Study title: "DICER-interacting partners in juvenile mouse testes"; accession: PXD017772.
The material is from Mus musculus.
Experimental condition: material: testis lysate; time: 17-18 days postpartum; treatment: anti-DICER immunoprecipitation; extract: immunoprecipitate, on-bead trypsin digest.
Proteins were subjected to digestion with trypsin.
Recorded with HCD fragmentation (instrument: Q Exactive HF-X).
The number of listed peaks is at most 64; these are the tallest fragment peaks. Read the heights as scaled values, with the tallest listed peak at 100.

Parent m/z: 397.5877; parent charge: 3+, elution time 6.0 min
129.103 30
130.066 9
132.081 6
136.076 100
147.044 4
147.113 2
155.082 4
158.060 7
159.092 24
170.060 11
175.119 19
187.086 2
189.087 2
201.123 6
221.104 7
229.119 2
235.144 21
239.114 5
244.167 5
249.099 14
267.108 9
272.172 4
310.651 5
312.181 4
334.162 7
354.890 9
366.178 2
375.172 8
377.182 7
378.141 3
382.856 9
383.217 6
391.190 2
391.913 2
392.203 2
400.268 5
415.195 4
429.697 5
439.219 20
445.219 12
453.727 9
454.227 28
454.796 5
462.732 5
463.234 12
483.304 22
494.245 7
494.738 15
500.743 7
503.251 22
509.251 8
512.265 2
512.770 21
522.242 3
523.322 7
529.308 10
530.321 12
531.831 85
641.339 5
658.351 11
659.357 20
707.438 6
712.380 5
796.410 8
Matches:
1. KPGLAPARKPR [99%]
Modified residues: none
Precursor mass error: +0.4 ppm
Explained intensity: 22%
Precursor neutral mass: 1189.741 Da
Ions assigned:
531.831 y10++
483.304 y9++
175.119 y1
354.890 y10+++
523.322 y10-NH3++
707.438 y6-NH3
400.268 y3
454.796 y8++
272.172 y2
391.913 precursor-NH3+++